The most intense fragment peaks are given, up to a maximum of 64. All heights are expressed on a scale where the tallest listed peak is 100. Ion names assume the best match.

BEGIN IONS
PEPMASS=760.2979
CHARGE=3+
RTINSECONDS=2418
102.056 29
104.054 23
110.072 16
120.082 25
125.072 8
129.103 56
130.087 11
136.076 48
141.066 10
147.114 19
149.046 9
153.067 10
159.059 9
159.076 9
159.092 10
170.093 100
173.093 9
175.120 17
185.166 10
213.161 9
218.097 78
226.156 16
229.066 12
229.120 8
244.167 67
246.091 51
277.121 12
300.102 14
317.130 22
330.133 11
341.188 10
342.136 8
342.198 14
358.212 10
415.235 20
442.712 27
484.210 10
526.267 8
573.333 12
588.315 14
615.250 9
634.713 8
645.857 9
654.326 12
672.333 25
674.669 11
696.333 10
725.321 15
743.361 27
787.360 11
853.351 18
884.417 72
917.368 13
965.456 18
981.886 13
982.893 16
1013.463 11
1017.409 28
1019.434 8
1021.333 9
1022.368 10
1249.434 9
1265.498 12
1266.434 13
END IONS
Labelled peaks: {"147.114": "y1 +K", "244.167": "y2 +P", "358.212": "y3 +N", "415.235": "y4 +G", "672.333": "y6 +EQ", "787.360": "y7 +D", "884.417": "y8 +P", "442.712": "y8^2", "1013.463": "y9 +E", "1265.498": "y11 +D(+21.98)D", "917.368": "y15^2", "981.886": "y16^2 +E", "1017.409": "y17^2 +A", "246.091": "b2 +NM", "317.130": "b3 +A", "1266.434": "b10", "129.103": "y1-H2O", "130.087": "y1-NH3", "226.156": "y2-H2O", "341.188": "y3-NH3", "526.267": "y5-NH3", "654.326": "y6-H2O", "229.066": "b2-NH3", "300.102": "b3-NH3", "218.097": "a2", "277.121": "int(EF)", "330.133": "int(AEE)", "102.056": "immonium E", "104.054": "immonium M", "120.082": "immonium F", "136.076": "immonium Y"}
What it could be:
1. NMAEEFEYDDEPDEQGNPK with a sodium ion in place of a proton (+21.982 Da) (unlocalised)	0.90
From protein: Cytochrome c1, heme protein, mitochondrial (CYT1, P07143) | Species: Saccharomyces cerevisiae | Precursor neutral mass: 2277.872 Da

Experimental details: The sample was sourced from Saccharomyces cerevisiae. Percoll-gradient purified mitochondria from YPGlyA-grown cells, guanidine lysis, acetone precipitation, tryptic digestion; Evosep One with Orbitrap Exploris 480, DDA positive mode; searches include phosphoadenosine (HKSTY) and phosphorylation variable modifications. Sample conditions: material: mitochondria; genotype: fmp40 deletion; method: Orbitrap Exploris 480, DDA positive mode. Digest: trypsin. Spectra were acquired by HCD fragmentation.